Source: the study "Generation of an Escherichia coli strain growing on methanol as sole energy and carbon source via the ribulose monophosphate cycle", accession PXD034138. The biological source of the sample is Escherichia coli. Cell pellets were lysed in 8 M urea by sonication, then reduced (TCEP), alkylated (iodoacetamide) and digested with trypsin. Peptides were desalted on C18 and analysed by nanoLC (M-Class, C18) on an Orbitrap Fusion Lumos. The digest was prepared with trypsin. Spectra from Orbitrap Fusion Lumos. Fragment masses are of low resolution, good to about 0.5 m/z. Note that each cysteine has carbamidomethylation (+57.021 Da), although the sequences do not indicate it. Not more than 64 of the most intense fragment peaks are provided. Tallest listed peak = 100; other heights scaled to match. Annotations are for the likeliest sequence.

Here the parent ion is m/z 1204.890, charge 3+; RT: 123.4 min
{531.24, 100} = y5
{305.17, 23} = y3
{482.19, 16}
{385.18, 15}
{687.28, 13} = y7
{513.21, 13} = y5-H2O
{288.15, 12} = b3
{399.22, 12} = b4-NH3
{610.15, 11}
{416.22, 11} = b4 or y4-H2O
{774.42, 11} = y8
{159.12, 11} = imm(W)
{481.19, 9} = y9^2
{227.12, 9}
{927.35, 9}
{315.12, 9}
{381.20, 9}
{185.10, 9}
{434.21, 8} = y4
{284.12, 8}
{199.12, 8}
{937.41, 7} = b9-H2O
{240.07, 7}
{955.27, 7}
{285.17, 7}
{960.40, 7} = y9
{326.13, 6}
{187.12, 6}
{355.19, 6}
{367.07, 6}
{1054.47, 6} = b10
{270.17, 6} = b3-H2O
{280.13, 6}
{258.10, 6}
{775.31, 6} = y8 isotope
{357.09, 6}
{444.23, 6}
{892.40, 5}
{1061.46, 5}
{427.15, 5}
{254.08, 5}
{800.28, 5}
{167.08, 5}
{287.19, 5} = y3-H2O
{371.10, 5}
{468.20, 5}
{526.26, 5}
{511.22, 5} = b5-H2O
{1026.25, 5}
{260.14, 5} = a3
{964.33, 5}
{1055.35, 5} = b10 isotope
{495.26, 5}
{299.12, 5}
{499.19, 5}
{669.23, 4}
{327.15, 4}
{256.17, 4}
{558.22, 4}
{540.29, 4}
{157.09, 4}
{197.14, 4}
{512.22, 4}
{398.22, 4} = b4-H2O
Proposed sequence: TGEQLTTSHVFSGFGCEGGNTSPSLTWSGVPEGTK (probable)
Modified residues: only the fixed ones
Elemental formula: C155H234N42O56S
Intensity explained: 50%
Source protein: UPF0098 protein YbcL (ybcL, P77368)